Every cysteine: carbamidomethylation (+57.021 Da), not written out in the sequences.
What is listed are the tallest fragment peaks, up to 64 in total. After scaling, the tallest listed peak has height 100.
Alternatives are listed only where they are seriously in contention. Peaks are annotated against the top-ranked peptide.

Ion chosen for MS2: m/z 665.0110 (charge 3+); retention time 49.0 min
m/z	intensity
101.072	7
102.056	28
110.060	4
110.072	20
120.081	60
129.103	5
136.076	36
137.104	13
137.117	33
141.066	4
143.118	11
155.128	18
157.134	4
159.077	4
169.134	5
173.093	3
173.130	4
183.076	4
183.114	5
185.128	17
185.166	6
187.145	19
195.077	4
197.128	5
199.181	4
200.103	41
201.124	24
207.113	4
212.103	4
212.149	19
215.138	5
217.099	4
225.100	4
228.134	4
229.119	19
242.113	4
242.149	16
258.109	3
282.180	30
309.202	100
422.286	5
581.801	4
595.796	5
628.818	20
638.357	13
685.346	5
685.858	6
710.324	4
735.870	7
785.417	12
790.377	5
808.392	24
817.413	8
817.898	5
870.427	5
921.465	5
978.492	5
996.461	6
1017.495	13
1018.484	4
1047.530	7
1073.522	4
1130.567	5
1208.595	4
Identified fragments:
immonium E	102.056
immonium F	120.081
y1-H2O	137.117
y1	155.128
y2	212.149
GGL internal	228.134
EAG internal	258.109
y3	309.202
y4	422.286
b12-H2O^2	595.796
y6	638.357
y14^2	685.858
y7	785.417
b8-H2O	790.377
b8	808.392
b9	921.465
b10	978.492
b12	1208.595
Possible sequences:
1. K(+8.01)DLEEAGGLGTEFSELPGK(+8.01), probability 0.99
Modified residues: a heavy SILAC label on K1 and a heavy SILAC label on K19
Mass error: +4.5 ppm
Matched intensity: 44%
Backbone bonds with an ion: 10 of 18
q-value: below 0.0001
From protein: Nestin (NES, P48681)
Location: 1142-1160
Order taken from the database: K1-E5, A6-G8, T11-E12, S14-E15

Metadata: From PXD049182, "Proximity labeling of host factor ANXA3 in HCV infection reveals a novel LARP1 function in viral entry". Experimental condition: organism: Homo sapiens; hepatitis C virus; strain: Huh7.5; material: cell lysate streptavidin pull-down; extract: biotinylated proteins, streptavidin enrichment, in-gel trypsin digest. Proteins were proteolysed with trypsin. The fragmentation method was HCD, and the measurements were made on Q Exactive.